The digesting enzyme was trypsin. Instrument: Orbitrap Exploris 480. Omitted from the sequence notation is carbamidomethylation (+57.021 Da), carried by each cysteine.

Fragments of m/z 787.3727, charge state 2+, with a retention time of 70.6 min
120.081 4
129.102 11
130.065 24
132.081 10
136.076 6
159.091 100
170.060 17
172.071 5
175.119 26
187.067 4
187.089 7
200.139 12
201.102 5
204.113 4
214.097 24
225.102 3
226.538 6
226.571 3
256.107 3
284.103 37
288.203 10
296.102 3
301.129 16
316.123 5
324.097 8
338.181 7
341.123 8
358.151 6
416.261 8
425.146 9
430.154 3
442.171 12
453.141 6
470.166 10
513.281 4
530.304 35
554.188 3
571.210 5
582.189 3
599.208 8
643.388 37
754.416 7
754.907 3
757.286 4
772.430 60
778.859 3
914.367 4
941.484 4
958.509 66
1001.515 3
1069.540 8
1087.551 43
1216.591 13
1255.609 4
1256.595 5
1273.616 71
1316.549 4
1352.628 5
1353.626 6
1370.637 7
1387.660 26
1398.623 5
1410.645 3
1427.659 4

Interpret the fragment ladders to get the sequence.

Charge 2+ and m/z 787.3727 put the neutral mass of the precursor at 1572.731 Da.

y-ion ladder, read starting at the C-terminus, from H2O plus a proton (19.018):
y1 175.119: +156.101 = R
y2 288.203: +113.084 = L/I
y3 416.261: +128.058 = Q
y4 530.304: +114.043 = N
y5 643.388: +113.084 = L/I
y6 772.430: +129.042 = E
y7 958.509: +186.079 = W
y8 1087.551: +129.042 = E
y9 1216.591: +129.040 = E
y10 1273.616: +57.025 = G
y11 1387.660: +114.044 = N
The gap from the last y ion to the whole peptide (MH+) is 186.08, which corresponds to W

From the N-terminus, the b series, with one proton (1.007) as its origin:
b2 301.129: +300.122 = a gap that may be H + Y, or N + W (this step gives no order)
b3 358.151: +57.022 = G

The matched peptide is WNGEEWEINQIR, calculated mass 1572.732 Da. Caveat: nothing in these steps tells L from I.

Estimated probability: 0.99
Peak labels: 159.091: immonium W, 172.071: int NG, 175.119: y1, 284.103: b2-NH3, 288.203: y2, 301.129: b2, 341.123: b3-NH3, 358.151: b3, 416.261: y3, 430.154: int NGEE, 470.166: b4-NH3, 513.281: y4-NH3, 530.304: y4, 599.208: b5-NH3, 643.388: y5, 754.416: y6-H2O, 772.430: y6, 778.859: precursor-NH3 2+, 941.484: y7-NH3, 958.509: y7, 1069.540: y8-H2O, 1087.551: y8, 1216.591: y9, 1255.609: y10-H2O, 1256.595: y10-NH3, 1273.616: y10, 1370.637: y11-NH3, 1387.660: y11